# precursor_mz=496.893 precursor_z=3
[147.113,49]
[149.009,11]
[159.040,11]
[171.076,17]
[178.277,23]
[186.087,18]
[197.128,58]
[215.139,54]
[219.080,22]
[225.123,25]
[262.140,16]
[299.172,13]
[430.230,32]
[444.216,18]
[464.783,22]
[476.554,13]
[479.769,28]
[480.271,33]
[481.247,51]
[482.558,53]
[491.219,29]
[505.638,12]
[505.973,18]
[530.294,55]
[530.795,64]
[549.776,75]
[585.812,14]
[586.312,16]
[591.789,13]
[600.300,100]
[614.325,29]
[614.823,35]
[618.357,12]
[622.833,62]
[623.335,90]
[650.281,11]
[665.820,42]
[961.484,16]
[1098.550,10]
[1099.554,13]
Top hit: [Carbamyl]-DMTHWRQNTEK
How sure: 80%
Alternatives: other - 20%
Fragment matches:
147.113  y1
159.040  b1
444.216  y10^3
481.247  y7^2
491.219  precursor-17^3
549.776  y8^2
591.789  y9-17^2
600.300  y9^2
665.820  y10^2
961.484  y7
1098.550  y8
1099.554  y8 isotope

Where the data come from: Species listed for the study: Homo sapiens and Mus musculus. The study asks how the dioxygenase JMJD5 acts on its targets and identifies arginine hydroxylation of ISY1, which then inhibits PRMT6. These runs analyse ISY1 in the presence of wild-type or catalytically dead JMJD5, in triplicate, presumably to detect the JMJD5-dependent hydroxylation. Sample conditions: genotype: JMJD5 catalytically dead mutant. Digestion enzyme: trypsin. Which instrument and fragmentation? Orbitrap Fusion Lumos and HCD.